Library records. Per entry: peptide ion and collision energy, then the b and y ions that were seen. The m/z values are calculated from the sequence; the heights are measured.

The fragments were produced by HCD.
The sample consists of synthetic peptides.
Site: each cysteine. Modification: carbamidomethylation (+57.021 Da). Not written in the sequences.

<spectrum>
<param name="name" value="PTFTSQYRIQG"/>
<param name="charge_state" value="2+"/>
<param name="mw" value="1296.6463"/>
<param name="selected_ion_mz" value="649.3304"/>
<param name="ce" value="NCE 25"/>
<masses>1099.553 952.485 851.437 611.814 199.108 1200.601 636.346 764.405 447.224 473.283 1094.563 346.176 204.098 491.243 547.785 550.280 981.479 662.314 317.182 534.256 600.804 825.378 476.746</masses>
<heights>1000 790 720 580 540 420 380 300 200 200 180 160 120 110 110 110 110 80 60 60 60 40 10</heights>
<label>"y9+" "y8+" "y7+" "b10++" "b2+" "y10+" "y5+" "y6+" "b4+" "y4+" "b9+" "b3+" "y2+" "b8++" "b9++" "y9++" "b8+" "b6+" "y3+" "b5+" "y10++" "b7+" "y8++"</label>
</spectrum>

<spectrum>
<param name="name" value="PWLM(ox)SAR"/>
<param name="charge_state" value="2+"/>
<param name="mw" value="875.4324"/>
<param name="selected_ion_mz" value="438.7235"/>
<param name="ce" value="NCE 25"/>
<masses>593.308 779.387 284.139 480.223 390.197 333.188 397.223 175.119 544.259</masses>
<heights>1000 620 600 250 100 70 70 60 30</heights>
<label>"y5+" "y6+" "b2+" "y4+" "y6++" "y3+" "b3+" "y1+" "b4+"</label>
</spectrum>

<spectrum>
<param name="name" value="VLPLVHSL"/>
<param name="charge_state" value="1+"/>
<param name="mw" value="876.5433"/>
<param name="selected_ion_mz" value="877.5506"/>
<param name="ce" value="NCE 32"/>
<masses>356.193 665.398 310.213 423.297 659.424 455.261 522.365 746.456 778.482</masses>
<heights>1000 770 640 300 280 250 230 150 80</heights>
<label>"y3+" "y6+" "b3+" "b4+" "b6+" "y4+" "b5+" "b7+" "y7+"</label>
</spectrum>

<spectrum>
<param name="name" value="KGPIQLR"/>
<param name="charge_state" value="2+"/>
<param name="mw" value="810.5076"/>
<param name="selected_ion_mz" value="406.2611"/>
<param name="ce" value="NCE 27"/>
<masses>683.420 626.398 313.703 416.262 175.119 529.346 186.124 342.214 288.203 637.403</masses>
<heights>1000 330 310 110 70 70 50 40 20 20</heights>
<label>"y6+" "y5+" "y5++" "y3+" "y1+" "y4+" "b2+" "y6++" "y2+" "b6+"</label>
</spectrum>

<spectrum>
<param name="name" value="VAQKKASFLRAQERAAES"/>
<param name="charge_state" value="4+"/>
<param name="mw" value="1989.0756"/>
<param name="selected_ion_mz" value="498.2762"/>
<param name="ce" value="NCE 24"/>
<masses>629.018 586.004 106.050 565.346 600.864 400.912 479.248 662.310 790.369 562.325 443.598 377.233 538.646 395.688 533.268 235.092 486.612 664.893 861.406 431.207</masses>
<heights>1000 385 220 198 187 88 88 88 88 77 66 55 44 33 33 22 22 22 22 11</heights>
<label>"b17+++" "b16+++" "y1+" "b10++" "b11++" "b11+++" "y13+++" "y6+" "y7+" "b15+++" "b12+++" "b10+++" "b14+++" "y7++" "y5+" "y2+" "b13+++" "b12++" "y8+" "y8++"</label>
</spectrum>

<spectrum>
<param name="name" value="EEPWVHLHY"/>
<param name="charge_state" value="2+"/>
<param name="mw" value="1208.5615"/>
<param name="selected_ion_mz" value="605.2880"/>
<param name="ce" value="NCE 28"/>
<masses>476.245 951.484 569.283 668.352 319.140 259.092 854.431 182.081 432.224 514.751 427.719 641.293</masses>
<heights>1000 290 130 130 110 100 80 40 40 30 20 10</heights>
<label>"y7++" "y7+" "y4+" "y5+" "y2+" "b2+" "y6+" "y1+" "y3+" "b8++" "y6++" "b5+"</label>
</spectrum>

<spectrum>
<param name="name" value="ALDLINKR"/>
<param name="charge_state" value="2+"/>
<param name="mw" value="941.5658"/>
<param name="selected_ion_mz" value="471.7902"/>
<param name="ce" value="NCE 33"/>
<masses>758.452 300.155 530.341 185.128 379.730 417.257 643.425 436.272 175.119 322.216 413.239 303.214 265.674 871.536</masses>
<heights>1000 560 500 440 370 370 360 300 220 220 70 60 30 30</heights>
<label>"y6+" "b3+" "y4+" "b2+" "y6++" "y3+" "y5+" "y7++" "y1+" "y5++" "b4+" "y2+" "y4++" "y7+"</label>
</spectrum>

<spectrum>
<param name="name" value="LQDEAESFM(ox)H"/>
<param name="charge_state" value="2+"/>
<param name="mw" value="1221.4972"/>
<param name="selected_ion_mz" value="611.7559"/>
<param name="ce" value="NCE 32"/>
<masses>981.362 242.150 537.213 156.077 737.292 303.112 666.255 450.181 866.335 357.177 555.214</masses>
<heights>1000 830 680 650 500 480 320 290 260 250 90</heights>
<label>"y8+" "b2+" "y4+" "y1+" "y6+" "y2+" "y5+" "y3+" "y7+" "b3+" "y9++"</label>
</spectrum>

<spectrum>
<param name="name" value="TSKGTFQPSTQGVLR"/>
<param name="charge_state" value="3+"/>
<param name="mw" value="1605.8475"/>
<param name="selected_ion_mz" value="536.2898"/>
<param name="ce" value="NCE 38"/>
<masses>857.484 673.399 444.293 760.431 572.352 175.119 622.320 750.378 475.251 429.246 288.203 189.087 387.271 493.275 311.663 317.182 374.203 375.693</masses>
<heights>1000 510 470 440 340 280 190 140 130 120 90 60 40 40 30 30 30 30</heights>
<label>"y8+" "y6+" "y4+" "y7+" "y5+" "y1+" "b6+" "b7+" "b5+" "y8++" "y2+" "b2+" "y3+" "y9++" "b6++" "b3+" "b4+" "b7++"</label>
</spectrum>

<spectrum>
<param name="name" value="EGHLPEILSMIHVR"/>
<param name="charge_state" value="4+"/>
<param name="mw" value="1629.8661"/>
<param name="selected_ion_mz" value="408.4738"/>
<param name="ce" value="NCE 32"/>
<masses>411.246 742.403 524.330 324.130 655.371 371.705 175.119 437.214 274.187 663.310 206.127 262.669 428.247 328.189 855.487 534.267 776.394</masses>
<heights>1000 1000 810 510 460 450 390 290 270 200 190 170 160 150 150 70 60</heights>
<label>"y3+" "y6+" "y4+" "b3+" "y5+" "y6++" "y1+" "b4+" "y2+" "b6+" "y3++" "y4++" "y7++" "y5++" "y7+" "b5+" "b7+"</label>
</spectrum>